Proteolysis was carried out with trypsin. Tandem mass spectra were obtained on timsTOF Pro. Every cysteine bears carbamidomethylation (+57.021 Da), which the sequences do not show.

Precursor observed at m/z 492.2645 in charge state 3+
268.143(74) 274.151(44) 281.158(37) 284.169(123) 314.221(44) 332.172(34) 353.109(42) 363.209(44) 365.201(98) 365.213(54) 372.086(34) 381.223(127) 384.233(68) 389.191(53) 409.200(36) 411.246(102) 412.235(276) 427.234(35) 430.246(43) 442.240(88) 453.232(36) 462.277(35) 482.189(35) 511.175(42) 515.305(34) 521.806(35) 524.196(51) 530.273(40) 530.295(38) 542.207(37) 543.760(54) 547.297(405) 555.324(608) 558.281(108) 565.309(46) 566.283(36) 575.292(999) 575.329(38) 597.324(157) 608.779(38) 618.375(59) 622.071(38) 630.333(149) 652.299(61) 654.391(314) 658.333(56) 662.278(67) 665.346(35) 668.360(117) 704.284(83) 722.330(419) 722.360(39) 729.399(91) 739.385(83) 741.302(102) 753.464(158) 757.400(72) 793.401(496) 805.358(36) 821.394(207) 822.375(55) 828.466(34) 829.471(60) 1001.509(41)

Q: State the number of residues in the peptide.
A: It contains 13 residues.

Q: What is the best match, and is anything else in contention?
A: RPSAYM[Oxidation]VVLGTHK
Certainty: 0.99

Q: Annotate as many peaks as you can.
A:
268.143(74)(?) 274.151(44)(?) 281.158(37)(?) 284.169(123)(y2) 314.221(44)(?) 332.172(34)(?) 353.109(42)(?) 363.209(44)(?) 365.201(98)(?) 365.213(54)(?) 372.086(34)(?) 381.223(127)(?) 384.233(68)(a4) 389.191(53)(?) 409.200(36)(?) 411.246(102)(?) 412.235(276)(b4) 427.234(35)(?) 430.246(43)(?) 442.240(88)(y4) 453.232(36)(?) 462.277(35)(?) 482.189(35)(?) 511.175(42)(?) 515.305(34)(?) 521.806(35)(?) 524.196(51)(?) 530.273(40)(?) 530.295(38)(?) 542.207(37)(?) 543.760(54)(?) 547.297(405)(a5) 555.324(608)(y5) 558.281(108)(?) 565.309(46)(?) 566.283(36)(?) 575.292(999)(b5) 575.329(38)(?) 597.324(157)(?) 608.779(38)(?) 618.375(59)(?) 622.071(38)(?) 630.333(149)(?) 652.299(61)(?) 654.391(314)(y6) 658.333(56)(b6-CH4SO) 662.278(67)(?) 665.346(35)(?) 668.360(117)(?) 704.284(83)(?) 722.330(419)(b6) 722.360(39)(?) 729.399(91)(?) 739.385(83)(?) 741.302(102)(?) 753.464(158)(y7) 757.400(72)(b7-CH4SO) 793.401(496)(a7) 805.358(36)(?) 821.394(207)(b7) 822.375(55)(?) 828.466(34)(?) 829.471(60)(?) 1001.509(41)(?)

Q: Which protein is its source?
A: Plasminogen (LOC115174819, A0A673Z8P0, Salmo trutta), residues 650 to 662.

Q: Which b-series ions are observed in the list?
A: b4, b5, b6 and b7.

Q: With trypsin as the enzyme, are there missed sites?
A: Missed sites: 0.

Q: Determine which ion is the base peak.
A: At m/z 575.292: b5, corresponding to the first 5 residues (RPSAY), charge 1+.